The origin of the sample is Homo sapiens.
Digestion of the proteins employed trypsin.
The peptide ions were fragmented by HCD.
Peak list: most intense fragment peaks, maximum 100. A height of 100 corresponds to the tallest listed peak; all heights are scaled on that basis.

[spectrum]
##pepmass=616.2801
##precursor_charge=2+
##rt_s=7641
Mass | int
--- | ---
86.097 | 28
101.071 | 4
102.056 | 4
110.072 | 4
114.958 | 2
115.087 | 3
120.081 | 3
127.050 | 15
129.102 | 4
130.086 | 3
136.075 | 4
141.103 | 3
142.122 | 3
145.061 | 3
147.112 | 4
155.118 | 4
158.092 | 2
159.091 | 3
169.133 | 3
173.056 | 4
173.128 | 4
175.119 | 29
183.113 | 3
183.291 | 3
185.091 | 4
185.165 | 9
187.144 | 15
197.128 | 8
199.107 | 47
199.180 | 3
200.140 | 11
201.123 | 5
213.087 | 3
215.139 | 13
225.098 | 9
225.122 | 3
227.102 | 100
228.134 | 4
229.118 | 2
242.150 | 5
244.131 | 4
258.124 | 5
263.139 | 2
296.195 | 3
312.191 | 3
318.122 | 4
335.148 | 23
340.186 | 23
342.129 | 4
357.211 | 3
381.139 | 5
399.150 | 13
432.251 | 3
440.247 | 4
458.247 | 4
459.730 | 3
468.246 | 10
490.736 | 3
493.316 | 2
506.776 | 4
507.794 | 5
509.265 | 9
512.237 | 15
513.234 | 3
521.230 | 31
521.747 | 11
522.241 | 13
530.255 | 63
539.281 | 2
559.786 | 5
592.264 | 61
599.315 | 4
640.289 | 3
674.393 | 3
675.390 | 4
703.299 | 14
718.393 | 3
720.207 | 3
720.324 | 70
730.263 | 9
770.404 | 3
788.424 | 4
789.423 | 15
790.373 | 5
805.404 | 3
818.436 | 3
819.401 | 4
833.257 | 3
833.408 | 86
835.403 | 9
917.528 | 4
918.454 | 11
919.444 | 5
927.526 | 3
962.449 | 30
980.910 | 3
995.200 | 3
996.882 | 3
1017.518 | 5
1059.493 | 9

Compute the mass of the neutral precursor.
Using (m/z − 1.00728) × 2, the mass is 1230.546 Da.

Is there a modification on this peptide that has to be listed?
Yes, it is modified: carbamidomethylation on C9.

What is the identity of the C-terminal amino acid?
Arginine, R.

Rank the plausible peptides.
1) GDPELQAWC(+57.02)R: firm, 99%

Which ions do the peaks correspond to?
mz,ion
175.119,y1
335.148,y2
521.230,y3
592.264,y4
720.324,y5
833.408,y6
962.449,y7
1059.493,y8
530.255,y8^2
173.056,b2
399.150,b4
512.237,b5
640.289,b6
158.092,y1-NH3
318.122,y2-NH3
703.299,y5-NH3
521.747,y8-NH3^2
381.139,b4-H2O
145.061,a2
185.091,internal DP-CO
199.107,internal PE-CO
213.087,internal DP
227.102,internal PE
242.150,internal LQ
258.124,internal AW
340.186,internal PEL
342.129,internal DPE
468.246,internal PELQ
539.281,internal PELQA
86.097,imm(L/I)
101.071,imm(Q)
102.056,imm(E)
159.091,imm(W)

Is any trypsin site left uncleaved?
No.

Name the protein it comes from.
Polyunsaturated fatty acid lipoxygenase ALOX12 (ALOX12, P18054), residues 491 to 500.

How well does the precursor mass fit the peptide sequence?
m/z calculated: 616.2799. Resulting error: +0.4 ppm.